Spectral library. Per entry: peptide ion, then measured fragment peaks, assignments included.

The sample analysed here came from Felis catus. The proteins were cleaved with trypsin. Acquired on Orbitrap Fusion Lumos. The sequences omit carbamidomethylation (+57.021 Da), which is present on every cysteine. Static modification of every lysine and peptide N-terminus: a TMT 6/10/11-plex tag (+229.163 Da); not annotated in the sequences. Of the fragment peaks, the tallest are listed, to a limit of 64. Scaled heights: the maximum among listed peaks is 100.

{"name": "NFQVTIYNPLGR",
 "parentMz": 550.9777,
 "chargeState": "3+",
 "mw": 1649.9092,
 "productMz": [101.0706,110.0711,120.0806,136.0754,175.1185,178.2382,183.1125,183.1487,187.1441,201.1227,211.1435,221.6421,230.1702,232.1401,254.6571,261.6355,278.1137,310.1732,325.1875,337.1978,344.2131,365.2383,376.2755,392.7139,393.2333,401.2266,401.7217,410.2324,415.0490,425.2509,442.2777,443.7715,463.2860,464.2706,475.3453,477.3239,489.3602,491.2818,493.6288,502.2611,505.2723,508.3084,523.3078,533.2889,539.2945,545.2935,556.3198,591.3446,619.3405,690.4155,702.3577,707.3895,707.8890,718.4089,719.3847,801.4448,819.4547,832.4670,915.5286,932.5435,933.5165,1032.5919,1203.6429,1557.6023],
 "int": [6.59,10.72,39.94,33.18,10.55,29.66,8.04,10.21,10.97,6.60,7.79,9.35,30.98,8.87,10.24,6.89,7.27,6.63,6.79,7.06,32.13,12.14,30.64,8.91,15.49,22.03,9.45,13.34,6.39,18.60,53.32,13.18,6.49,67.33,7.15,12.49,9.63,40.16,5.89,8.31,5.86,41.75,34.91,8.29,10.07,9.04,36.96,7.23,95.07,6.04,8.77,13.61,20.96,46.68,100.00,41.55,37.70,44.73,6.74,10.26,45.00,9.24,6.19,7.02],
 "ion": ["immonium Q","","immonium F","immonium Y","y1","","int VT-18","int PL-28","","int VT","int PL","y4^2+","tag ion","y2","","","int YN","","int NPL","","b1","","","","","","","","","y4-17","y4","","a2","","","","","b2","","","","","","","y5-17","","y5","a3","b3","a4","y6-17","","","b4","y6","b5-18","b5","y7","","b6","y8","y9","",""]}
Reliability: 99%

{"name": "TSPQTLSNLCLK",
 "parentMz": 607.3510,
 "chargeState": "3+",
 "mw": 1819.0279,
 "productMz": [101.0708,104.0525,110.0711,120.0804,133.0429,136.0755,157.0973,158.1177,175.1185,230.1701,244.1574,248.1810,297.1548,322.1844,331.2189,346.1429,354.2021,363.7031,372.7079,376.2759,406.2471,418.2505,420.2435,450.2172,468.0296,468.2790,472.7672,473.3285,475.3452,489.3603,506.2817,507.3195,532.3275,535.0010,535.6736,575.3259,576.3894,578.0161,578.6872,579.3320,604.3196,615.3638,623.7043,643.3613,649.3904,657.8264,661.3978,693.3776,694.4196,695.0827,726.3967,744.4086,762.4753,787.4577,802.4127,855.9892,857.4940,876.5103,890.4490,944.5209,946.5261,963.5476,1058.5657,1141.2908],
 "int": [8.68,7.31,21.51,15.62,15.00,8.62,5.76,9.25,12.27,56.59,7.36,8.92,8.61,13.49,7.79,16.64,10.13,33.28,25.78,100.00,13.83,36.35,14.82,7.26,9.01,8.00,9.64,8.67,11.33,65.77,15.14,8.44,7.06,15.76,8.34,9.94,7.56,17.81,11.81,9.59,27.03,13.07,28.08,47.19,94.63,10.66,29.79,12.54,26.83,11.57,33.54,65.62,16.98,8.07,7.83,8.33,20.39,9.63,11.64,7.78,9.60,31.49,18.10,7.73],
 "ion": ["immonium Q","","","","immonium C(cam)","","","","","tag ion","","","","","b1","","","","","y1","","b2","","","","","","","","y2","","","","","","","","","","","","a4","","b4","y3","","","","","","b5-18","b5","y4","","","","b6","y5","","b7","y6-17","y6","b8",""]}
Reliability: 99%

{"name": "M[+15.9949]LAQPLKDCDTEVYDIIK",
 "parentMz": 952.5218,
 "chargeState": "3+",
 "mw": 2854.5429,
 "productMz": [110.0705,176.1595,178.2387,230.1693,265.2179,283.1402,285.2113,304.7353,313.2067,343.6814,372.2793,376.2747,377.2051,426.2908,489.3579,490.2892,497.3271,540.7183,566.1760,596.8909,602.4421,625.3844,628.8911,644.0018,654.4063,661.3865,686.4030,689.3787,708.2048,717.4688,791.9344,842.9537,880.5331,883.4067,892.9796,893.4885,906.9783,908.1606,925.1821,925.5142,931.1863,931.5203,938.9818,946.8457,956.5119,958.4949,979.6003,1006.0161,1084.0863,1095.5569,1108.6436,1128.0614,1139.5967,1148.6125,1152.6013,1184.1348,1209.6844,1240.1769,1282.1876,1309.7031,1317.2043,1317.7103,1484.7401,1599.7767],
 "int": [1.93,2.23,8.29,24.04,1.97,2.05,2.27,2.55,6.70,2.23,3.46,21.25,5.91,3.97,9.69,3.11,5.73,2.33,2.14,4.96,17.05,12.71,2.40,1.95,9.71,2.33,4.35,3.19,2.11,6.73,15.80,2.72,8.56,2.47,2.51,3.30,13.76,6.90,2.54,5.35,44.56,100.00,2.78,2.35,7.50,4.19,5.47,2.26,18.86,20.76,2.57,2.85,2.36,2.65,4.06,5.35,7.23,5.75,3.23,2.99,4.15,9.66,6.25,3.23],
 "ion": ["","","","tag ion","","","","","","","","y1","b1","b2-64","y2","b2","b3-64","","","","y3","b4-64","b7^2+","","","a4","b8^2+","b4","","y4","","","y5","","","","","","","","p-64^3+","p-64^3+ iso1","b12^2+","p-17^3+","","","y6","","y14^2+","","y7","","y15-17^2+","","","","y8","y17^2+","","","","","y10","y11"]}
Reliability: 99%

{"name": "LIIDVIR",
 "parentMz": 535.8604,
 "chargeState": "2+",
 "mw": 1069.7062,
 "productMz": [101.0703,120.0800,136.0749,175.0890,175.1180,178.2373,203.0837,230.1691,315.2581,343.2529,376.2744,377.2369,378.2408,387.2700,433.2960,437.2775,445.2597,447.2618,456.3367,463.3060,464.2690,465.2722,471.3083,475.3427,490.3022,496.2967,506.2995,507.3113,508.3140,516.2963,518.2993,520.7186,541.3167,562.3385,569.4203,586.3742,597.3450,605.3145,631.3226,632.3257,633.4116,673.4062,684.4468,689.3560,690.3574,696.4114,718.3989,728.4106,728.4678,775.4475,778.3903,779.3934,783.5147,796.4178,797.4596,831.4766,841.5463,859.4513,868.4974,879.4565,907.4507,912.5829,913.5836,916.5918],
 "int": [6.93,29.59,30.00,13.07,25.63,6.38,13.29,26.22,5.15,9.28,35.03,4.56,16.78,27.42,7.74,12.05,4.49,11.08,9.03,12.59,21.25,100.00,4.98,13.42,5.71,4.79,5.83,5.47,53.08,6.84,11.10,5.75,6.96,7.89,4.67,5.50,18.95,24.08,42.70,44.80,11.24,7.09,48.39,4.56,6.71,8.65,17.85,16.85,4.79,6.62,5.65,11.60,18.33,4.89,12.67,4.80,4.40,8.17,20.28,6.91,13.04,7.45,20.37,9.99],
 "ion": ["","","","","y1","","","tag ion","a1","b1","","","","y3","","","","","b2","","","","","","","","","","","","","","","","b3","","","","","","","","b4","","","","","","y6","","","","b5","","","","","","","","","","",""]}
Reliability: 90%